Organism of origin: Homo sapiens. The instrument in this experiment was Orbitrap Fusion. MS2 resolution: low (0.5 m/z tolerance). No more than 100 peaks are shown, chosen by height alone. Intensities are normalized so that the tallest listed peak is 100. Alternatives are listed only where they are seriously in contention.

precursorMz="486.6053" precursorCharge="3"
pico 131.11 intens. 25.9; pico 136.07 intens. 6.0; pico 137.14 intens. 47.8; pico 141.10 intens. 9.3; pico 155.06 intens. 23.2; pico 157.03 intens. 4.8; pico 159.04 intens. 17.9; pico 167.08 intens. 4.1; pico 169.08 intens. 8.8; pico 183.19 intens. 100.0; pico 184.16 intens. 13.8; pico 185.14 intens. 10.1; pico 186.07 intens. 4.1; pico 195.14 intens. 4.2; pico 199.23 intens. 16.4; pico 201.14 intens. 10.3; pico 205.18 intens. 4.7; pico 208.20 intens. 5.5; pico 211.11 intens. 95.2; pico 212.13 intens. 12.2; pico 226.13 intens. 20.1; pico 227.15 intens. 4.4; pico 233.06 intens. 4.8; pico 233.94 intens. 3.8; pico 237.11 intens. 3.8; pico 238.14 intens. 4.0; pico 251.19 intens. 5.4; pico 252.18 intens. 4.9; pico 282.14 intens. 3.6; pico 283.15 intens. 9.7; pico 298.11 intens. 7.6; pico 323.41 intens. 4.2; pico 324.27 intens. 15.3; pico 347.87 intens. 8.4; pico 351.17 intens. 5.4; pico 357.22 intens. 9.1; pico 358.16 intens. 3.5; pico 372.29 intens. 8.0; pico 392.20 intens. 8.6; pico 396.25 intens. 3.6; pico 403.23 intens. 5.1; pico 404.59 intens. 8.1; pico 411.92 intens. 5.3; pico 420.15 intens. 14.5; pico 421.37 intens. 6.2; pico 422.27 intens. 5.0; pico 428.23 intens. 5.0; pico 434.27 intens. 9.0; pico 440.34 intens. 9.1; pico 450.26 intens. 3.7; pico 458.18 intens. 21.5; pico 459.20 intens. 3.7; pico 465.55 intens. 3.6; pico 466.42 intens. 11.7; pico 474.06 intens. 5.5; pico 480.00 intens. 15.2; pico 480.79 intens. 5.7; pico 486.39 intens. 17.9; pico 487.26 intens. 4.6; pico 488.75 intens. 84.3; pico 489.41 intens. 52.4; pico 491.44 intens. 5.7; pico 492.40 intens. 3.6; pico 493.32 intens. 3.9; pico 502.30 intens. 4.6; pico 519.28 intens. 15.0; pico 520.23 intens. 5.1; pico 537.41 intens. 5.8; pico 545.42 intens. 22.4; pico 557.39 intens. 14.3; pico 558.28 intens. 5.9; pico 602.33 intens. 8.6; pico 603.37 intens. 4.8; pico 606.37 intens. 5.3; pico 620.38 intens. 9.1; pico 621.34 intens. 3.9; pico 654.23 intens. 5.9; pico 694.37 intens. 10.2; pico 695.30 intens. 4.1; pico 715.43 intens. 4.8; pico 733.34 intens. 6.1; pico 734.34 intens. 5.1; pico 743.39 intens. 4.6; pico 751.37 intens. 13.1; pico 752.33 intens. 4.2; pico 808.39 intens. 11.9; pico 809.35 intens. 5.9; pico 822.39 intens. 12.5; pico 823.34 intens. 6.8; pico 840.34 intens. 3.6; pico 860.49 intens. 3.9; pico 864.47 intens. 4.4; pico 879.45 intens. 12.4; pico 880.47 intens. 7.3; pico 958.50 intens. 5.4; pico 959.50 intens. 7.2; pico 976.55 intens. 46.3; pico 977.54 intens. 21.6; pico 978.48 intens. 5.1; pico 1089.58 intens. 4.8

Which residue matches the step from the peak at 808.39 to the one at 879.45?
A residue mass of 71.04, that of alanine (A), matches the observed gap of 71.06.

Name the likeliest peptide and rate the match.
ASPLLPANHVTMAK[Label:13C(6)15N(2)] (99%)

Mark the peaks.
488.75 [y9²⁺], 137.14 [y1-H2O], 976.55 [y9], 131.11 [a2], 155.06 [y1], 545.42 [y10²⁺], 977.54 [y9 M+1], 458.18 [y4], 226.13 [y2], 159.04 [b2], 557.39 [y5], 879.45 [y8], 808.39 [y7], 694.37 [y6], 141.10 [b2-H2O], 440.34 [y8²⁺], 357.22 [y3], 602.33 [y11²⁺], 347.87 [y6²⁺], 404.59 [y7²⁺], 880.47 [y8 M+1], 558.28 [y5 M+1], 809.35 [y7 M+1], 351.17 [b4-H2O], 958.50 [y9-H2O], 1089.58 [y10], 695.30 [y6 M+1], 459.20 [y4 M+1]

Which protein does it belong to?
Isoleucine--tRNA ligase, mitochondrial (IARS2, Q9NSE4), residues 373 to 386.

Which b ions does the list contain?
b2.

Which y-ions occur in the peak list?
y1, y2, y3, y4, y5, y6, y7, y8, y9, y10 and y11.

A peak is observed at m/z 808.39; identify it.
It is y7 at m/z 808.39: the last 7 residues (NHVTMAK), charge 1+.